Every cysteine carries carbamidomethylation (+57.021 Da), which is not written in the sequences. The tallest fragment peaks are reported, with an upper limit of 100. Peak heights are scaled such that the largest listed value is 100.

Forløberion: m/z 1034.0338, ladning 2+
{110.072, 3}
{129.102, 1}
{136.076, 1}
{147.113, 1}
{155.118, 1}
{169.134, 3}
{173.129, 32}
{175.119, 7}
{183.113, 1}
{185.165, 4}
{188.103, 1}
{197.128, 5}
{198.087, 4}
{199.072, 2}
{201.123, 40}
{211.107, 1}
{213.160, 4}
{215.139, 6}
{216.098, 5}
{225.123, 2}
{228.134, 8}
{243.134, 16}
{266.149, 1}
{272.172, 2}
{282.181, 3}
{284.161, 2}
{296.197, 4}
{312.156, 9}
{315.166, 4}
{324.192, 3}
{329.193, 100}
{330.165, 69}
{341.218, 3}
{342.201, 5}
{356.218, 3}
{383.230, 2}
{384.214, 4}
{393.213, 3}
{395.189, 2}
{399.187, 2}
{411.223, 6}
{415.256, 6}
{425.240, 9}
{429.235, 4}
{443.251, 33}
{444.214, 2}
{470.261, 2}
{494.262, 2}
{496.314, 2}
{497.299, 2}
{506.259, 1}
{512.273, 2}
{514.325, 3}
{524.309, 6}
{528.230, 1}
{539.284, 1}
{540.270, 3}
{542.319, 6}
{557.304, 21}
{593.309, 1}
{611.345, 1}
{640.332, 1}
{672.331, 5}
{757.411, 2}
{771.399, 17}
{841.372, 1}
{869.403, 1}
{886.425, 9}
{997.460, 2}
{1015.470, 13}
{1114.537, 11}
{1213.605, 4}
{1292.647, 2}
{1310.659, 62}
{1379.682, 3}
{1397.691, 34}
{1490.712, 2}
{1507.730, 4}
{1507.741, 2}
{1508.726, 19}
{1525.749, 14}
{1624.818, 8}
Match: SIELVQSPVVEDVDIDGPR
How sure: almost certain
Also possible: none
Modifications: none | Monoisotopic mass: 2066.0532 Da | Precursor error: -0.1 ppm | Backbone bonds with an ion: 16 of 18 | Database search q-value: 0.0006
Annotated peaks:
y1: 175.119
y2: 272.172
y3: 329.193
y5: 557.304
y6: 672.331
y7: 771.399
y8: 886.425
y9: 1015.470
y10: 1114.537
y11: 1213.605
y12: 1310.659
y13: 1397.691
y14: 1525.749
y15: 1624.818
b2: 201.123
b3: 330.165
b4: 443.251
b5: 542.319
b7: 757.411
y8-NH3: 869.403
y9-H2O: 997.460
y12-H2O: 1292.647
y13-H2O: 1379.682
y14-H2O: 1507.741
y14-NH3: 1508.726
b2-H2O: 183.113
b3-H2O: 312.156
b4-H2O: 425.240
b5-H2O: 524.309
a2: 173.129
a4: 415.256
a5: 514.325
internal PV-CO: 169.134
internal LV-CO: 185.165
internal QS-CO: 188.103
internal PV: 197.128
internal QS-H2O: 198.087
internal LV: 213.160
internal IE-CO: 215.139
internal QS: 216.098
internal IE-H2O: 225.123
internal VQ: 228.134
internal IE: 243.134
internal SPV-H2O: 266.149
internal SPV: 284.161
internal PVV: 296.197
internal VQS: 315.166
internal ELV-H2O: 324.192
internal LVQ: 341.218
internal ELV: 342.201
internal IEL: 356.218
internal SPVV: 383.230
internal ELVQ: 470.261
internal PVVED: 540.270

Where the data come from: Species in the dataset: Spodoptera frugiperda and Trichoplusia ni. Sample conditions: strain: Sf21; material: cells; extract: tryptic peptides, high pH reversed-phase prefractionated; method: MaxQuant Andromeda peak list, HCD FTMS. Digested with trypsin. These are deconvoluted peaks, so an ion of higher charge, the precursor included, can appear at its 1+ m/z.